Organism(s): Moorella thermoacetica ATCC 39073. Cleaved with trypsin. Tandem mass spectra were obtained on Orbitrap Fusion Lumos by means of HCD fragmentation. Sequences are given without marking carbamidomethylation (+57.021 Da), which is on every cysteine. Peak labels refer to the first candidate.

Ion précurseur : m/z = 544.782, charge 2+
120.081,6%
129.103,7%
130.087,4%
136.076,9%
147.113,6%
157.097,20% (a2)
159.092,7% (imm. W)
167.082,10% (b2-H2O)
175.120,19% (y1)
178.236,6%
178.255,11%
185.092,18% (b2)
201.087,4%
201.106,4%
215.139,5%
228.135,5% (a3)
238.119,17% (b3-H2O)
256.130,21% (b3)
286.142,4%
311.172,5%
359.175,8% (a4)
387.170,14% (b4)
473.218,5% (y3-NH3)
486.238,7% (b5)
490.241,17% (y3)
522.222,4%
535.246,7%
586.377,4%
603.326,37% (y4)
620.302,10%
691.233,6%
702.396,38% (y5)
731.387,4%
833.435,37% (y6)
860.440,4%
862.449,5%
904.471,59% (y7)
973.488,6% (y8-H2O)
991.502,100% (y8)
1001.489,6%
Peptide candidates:
1) PSAMVIWER (99%)
PTMs: none; Monoisotopic mass: 1087.5485 Da; Share of listed intensity explained: 78%; Cleavages seen: 7 of 8; Stretches of unproven order: W7-E8